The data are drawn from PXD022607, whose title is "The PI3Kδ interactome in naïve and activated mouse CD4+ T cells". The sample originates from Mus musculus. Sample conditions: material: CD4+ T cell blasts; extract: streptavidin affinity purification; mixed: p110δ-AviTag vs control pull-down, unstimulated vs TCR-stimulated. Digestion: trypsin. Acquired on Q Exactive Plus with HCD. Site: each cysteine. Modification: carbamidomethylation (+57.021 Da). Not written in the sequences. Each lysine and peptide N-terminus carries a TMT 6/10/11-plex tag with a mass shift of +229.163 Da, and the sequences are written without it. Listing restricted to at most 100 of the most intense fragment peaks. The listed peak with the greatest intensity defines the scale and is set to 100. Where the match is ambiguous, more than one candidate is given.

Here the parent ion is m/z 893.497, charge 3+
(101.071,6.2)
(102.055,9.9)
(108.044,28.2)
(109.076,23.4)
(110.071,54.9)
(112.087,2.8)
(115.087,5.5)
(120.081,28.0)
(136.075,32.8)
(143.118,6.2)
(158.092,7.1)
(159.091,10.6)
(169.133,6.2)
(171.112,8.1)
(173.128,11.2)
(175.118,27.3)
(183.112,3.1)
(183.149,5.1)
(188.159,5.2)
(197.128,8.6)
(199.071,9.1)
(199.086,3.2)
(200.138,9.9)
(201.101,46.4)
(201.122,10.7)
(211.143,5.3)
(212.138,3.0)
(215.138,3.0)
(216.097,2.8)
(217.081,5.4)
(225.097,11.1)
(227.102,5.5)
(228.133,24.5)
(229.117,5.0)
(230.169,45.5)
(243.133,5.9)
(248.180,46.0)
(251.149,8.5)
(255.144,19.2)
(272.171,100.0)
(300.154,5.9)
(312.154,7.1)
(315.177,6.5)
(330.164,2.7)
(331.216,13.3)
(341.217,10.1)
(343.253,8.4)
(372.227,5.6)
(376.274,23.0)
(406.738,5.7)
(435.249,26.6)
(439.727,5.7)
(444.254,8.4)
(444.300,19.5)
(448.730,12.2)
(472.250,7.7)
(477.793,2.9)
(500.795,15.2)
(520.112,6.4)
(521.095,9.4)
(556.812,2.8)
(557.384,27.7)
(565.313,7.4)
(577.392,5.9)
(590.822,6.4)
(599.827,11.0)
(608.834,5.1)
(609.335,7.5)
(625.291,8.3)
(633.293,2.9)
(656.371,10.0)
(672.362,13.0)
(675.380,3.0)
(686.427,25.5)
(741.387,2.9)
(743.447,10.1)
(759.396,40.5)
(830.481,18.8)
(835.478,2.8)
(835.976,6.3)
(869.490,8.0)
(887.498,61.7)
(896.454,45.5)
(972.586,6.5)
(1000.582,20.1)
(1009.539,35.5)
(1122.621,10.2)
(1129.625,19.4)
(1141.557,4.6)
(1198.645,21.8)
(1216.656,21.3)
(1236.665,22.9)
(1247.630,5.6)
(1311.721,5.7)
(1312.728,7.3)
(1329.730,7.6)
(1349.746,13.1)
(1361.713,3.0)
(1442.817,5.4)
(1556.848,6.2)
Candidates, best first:
1. TLLEGSGLESIINIIHSSLAEPR (prob. 0.99)
PTMs: only the fixed ones
Monoisotopic mass: 2677.4853 Da
Explained intensity: 66%
Bond coverage: 20 of 22
What each peak is: {"imm. E": 102.06, "imm. H": 110.07, "imm. R-NH3": 112.09, "GL-CO internal": 143.12, "y1-NH3": 158.09, "GL internal": 171.11, "SI-CO internal": 173.13, "y1": 175.12, "SI-H2O internal": 183.11, "ES-H2O internal": 199.07, "IN-CO internal": 200.14, "SI internal": 201.12, "LE-CO internal": 215.14, "ES internal": 217.08, "HS internal": 225.10, "EP internal": 227.10, "IN internal": 228.13, "tag ion": 230.17, "LE internal": 243.13, "IH internal": 251.15, "y2-NH3": 255.14, "y2": 272.17, "LEG internal": 300.15, "LES-H2O internal": 312.15, "LES internal": 330.16, "b1": 331.22, "IIN internal": 341.22, "y8-H2O++": 439.73, "b2": 444.30, "y8++": 448.73, "y4": 472.25, "b3": 557.38, "y6": 672.36, "y12++": 675.38, "b4": 686.43, "y7-H2O": 741.39, "b5": 743.45, "y7": 759.40, "b6": 830.48, "b7-H2O": 869.49, "b7": 887.50, "y8": 896.45, "a8": 972.59, "b8": 1000.58, "y9": 1009.54, "y10": 1122.62, "b9": 1129.63, "b10-H2O": 1198.65, "b10": 1216.66, "y11": 1236.67, "b11-H2O": 1311.72, "b11-H2O M+1": 1312.73, "b11": 1329.73, "y12": 1349.75, "b12": 1442.82}